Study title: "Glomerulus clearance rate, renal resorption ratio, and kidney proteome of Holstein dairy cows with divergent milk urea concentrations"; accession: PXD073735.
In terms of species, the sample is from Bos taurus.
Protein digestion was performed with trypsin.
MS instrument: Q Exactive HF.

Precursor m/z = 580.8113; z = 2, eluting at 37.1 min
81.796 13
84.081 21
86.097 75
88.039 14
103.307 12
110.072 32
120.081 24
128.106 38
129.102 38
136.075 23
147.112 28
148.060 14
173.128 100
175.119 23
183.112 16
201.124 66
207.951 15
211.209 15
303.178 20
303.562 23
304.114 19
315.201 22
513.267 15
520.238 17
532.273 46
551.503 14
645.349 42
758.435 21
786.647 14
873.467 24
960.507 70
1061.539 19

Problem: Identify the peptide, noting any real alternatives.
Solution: VTSDIINAAEK (very high)

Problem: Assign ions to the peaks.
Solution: 84.081 -> imm K-NH3, 86.097 -> imm L/I, 88.039 -> imm D, 129.102 -> y1-H2O, 147.112 -> y1, 173.128 -> a2, 183.112 -> b2-H2O, 201.124 -> b2, 304.114 -> internal-TSD, 532.273 -> y5, 645.349 -> y6, 758.435 -> y7, 873.467 -> y8, 960.507 -> y9, 1061.539 -> y10

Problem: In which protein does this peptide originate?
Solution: D-3-phosphoglycerate dehydrogenase (PHGDH, Q5EAD2), residues 59 to 69.

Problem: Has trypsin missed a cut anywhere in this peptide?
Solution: No missed cleavages.